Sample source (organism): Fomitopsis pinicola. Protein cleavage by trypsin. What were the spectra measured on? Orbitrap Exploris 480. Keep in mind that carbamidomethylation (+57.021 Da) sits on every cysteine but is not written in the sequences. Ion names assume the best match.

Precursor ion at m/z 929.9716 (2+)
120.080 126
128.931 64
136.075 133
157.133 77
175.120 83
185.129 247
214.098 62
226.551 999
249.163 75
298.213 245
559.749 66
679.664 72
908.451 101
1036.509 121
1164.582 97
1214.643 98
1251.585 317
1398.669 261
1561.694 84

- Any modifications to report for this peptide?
  No modifications to list.

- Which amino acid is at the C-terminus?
  R = arginine.

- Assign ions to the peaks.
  {"y1": 175.120, "y8": 908.451, "y9": 1036.509, "y12": 1398.669, "b2": 185.129, "b3": 298.213, "a2": 157.133, "immonium F": 120.080, "immonium Y": 136.075}

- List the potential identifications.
  AILYFSQQETGGEFLR, probability 0.99

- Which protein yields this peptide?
  Uncharacterized protein (FOMPIDRAFT_1063307, S8EX32, Fomitopsis schrenkii), residues 123 to 138.

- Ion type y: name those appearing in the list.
  y1, y8, y9 and y12.